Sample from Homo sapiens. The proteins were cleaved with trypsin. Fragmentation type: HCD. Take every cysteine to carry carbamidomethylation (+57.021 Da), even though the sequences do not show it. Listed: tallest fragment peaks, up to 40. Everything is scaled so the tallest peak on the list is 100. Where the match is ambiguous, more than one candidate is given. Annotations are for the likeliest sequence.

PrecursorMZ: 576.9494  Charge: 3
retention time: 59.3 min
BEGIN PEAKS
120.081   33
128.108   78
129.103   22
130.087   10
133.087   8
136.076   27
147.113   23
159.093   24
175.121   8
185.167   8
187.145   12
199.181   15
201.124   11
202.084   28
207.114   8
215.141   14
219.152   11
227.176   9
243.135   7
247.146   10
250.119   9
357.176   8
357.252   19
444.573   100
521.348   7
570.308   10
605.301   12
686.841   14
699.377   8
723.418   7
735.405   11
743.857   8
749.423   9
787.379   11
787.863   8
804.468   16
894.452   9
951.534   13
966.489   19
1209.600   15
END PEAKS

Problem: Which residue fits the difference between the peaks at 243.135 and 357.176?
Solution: Spacing 114.041 -> asparagine (N), residue mass 114.043.

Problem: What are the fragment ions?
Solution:
y1 +K	147.113
y4 +KFV	521.348
y6 +SD	723.418
y8 +DQ	966.489
y10 +GW	1209.600
y10++	605.301
y11++ +Y	686.841
y12++ +N	743.857
y13++ +S	787.379
b2 +[+42.0106]-IS	243.135
b3 +N	357.176
y1-H2O	129.103
y1-NH3	130.087
a1	128.108
a2	215.141
int SN	202.084
int FV-CO	219.152
int FV	247.146
immonium F	120.081
immonium Y	136.076
immonium W	159.093

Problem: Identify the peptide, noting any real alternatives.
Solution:
1) [+42.0106]-ISNYGWDQSDKFVK 99%

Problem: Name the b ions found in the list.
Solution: b2 and b3.